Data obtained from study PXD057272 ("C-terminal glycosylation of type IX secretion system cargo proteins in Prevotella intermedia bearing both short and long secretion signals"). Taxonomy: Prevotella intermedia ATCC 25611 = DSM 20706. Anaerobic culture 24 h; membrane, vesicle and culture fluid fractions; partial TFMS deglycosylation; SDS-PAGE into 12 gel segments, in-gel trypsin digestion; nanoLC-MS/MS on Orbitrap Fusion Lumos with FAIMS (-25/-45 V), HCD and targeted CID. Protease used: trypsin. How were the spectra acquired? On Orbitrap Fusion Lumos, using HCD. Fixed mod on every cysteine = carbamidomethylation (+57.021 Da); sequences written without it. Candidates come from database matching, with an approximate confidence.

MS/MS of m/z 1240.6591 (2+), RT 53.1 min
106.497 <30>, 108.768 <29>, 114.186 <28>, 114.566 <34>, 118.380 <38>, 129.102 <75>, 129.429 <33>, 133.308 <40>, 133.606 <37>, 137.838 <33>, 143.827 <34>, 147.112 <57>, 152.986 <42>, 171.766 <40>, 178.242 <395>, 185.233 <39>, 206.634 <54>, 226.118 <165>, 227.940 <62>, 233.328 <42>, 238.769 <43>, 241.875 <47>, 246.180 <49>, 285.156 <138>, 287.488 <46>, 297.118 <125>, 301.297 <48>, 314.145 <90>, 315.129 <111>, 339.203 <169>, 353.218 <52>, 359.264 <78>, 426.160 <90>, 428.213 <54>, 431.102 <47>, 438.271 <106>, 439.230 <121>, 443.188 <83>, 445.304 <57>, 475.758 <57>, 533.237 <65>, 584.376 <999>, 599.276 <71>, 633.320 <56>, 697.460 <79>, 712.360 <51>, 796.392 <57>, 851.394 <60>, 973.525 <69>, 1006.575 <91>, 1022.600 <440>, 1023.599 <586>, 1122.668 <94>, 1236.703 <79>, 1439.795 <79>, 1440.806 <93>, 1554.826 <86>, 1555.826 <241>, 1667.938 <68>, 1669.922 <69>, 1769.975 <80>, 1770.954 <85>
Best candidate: GVQGQEITLDGFNVPNNIPQLVK (prob. 99%)
Molecular formula: C110H178N30O35 | Precursor error: -1.4 ppm | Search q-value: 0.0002
Annotated peaks:
mz,ion
129.102,a(2)+
147.112,y(1)+
246.180,y(2)+
285.156,b(3)+
297.118,int GQE-H2O
314.145,int QGQ
315.129,int GQE
339.203,int IPQ
359.264,y(3)+
428.213,int GQEI
438.271,int PQLV
439.230,int PNNI
443.188,int QGQE
584.376,y(5)+
599.276,b(6)+
697.460,y(6)+
712.360,b(7)+
1022.600,y(9)+
1439.795,y(13)+
1440.806,y(13)+ isotope
1554.826,y(14)+